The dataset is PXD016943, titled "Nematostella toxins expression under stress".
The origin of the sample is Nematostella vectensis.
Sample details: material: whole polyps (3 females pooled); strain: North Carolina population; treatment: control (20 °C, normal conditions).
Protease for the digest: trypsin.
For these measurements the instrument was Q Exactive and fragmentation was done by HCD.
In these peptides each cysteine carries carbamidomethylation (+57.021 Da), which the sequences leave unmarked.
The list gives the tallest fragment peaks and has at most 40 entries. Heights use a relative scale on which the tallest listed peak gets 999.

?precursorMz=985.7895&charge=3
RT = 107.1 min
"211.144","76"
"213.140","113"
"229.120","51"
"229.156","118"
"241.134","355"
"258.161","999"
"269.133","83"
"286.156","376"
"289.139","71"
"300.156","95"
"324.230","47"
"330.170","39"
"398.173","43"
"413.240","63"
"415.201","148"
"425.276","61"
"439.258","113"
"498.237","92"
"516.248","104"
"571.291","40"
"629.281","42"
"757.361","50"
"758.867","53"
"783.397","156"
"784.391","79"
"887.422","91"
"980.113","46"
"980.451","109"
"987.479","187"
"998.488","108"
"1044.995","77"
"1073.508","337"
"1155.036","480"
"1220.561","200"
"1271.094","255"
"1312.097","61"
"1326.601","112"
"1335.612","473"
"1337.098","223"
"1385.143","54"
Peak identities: {"758.867": "y13++", "887.422": "y15++", "987.479": "y17++", "1044.995": "y18++", "1073.508": "y19++", "1155.036": "y20++", "1220.561": "y21++", "1271.094": "y22++", "1335.612": "y23++", "1385.143": "y24++", "286.156": "b2", "415.201": "b3", "516.248": "b4", "1326.601": "y23-H2O++", "498.237": "b4-H2O", "629.281": "b5-H2O", "258.161": "a2", "980.113": "p-NH3+++", "229.120": "int. VE", "330.170": "int. VET", "980.451": "p-NH3+++ isotope"}
Possible peptides:
#1 WVETMYGDTVAWGEERPNQRPGETF 90%
Modified residues: none
Elemental formula: C131H187N35O42S
Share of listed intensity explained: 69%
Bonds covered: 10 of 24
Source protein: Calponin-homology (CH) domain-containing protein (NEMVEDRAFT_v1g200103, A7RPE4)
Measured neutral mass: 2954.347 Da
Cleavage: one end was not made by the enzyme
Stretches of unproven order: T9-V10, A11-W12, G13-F25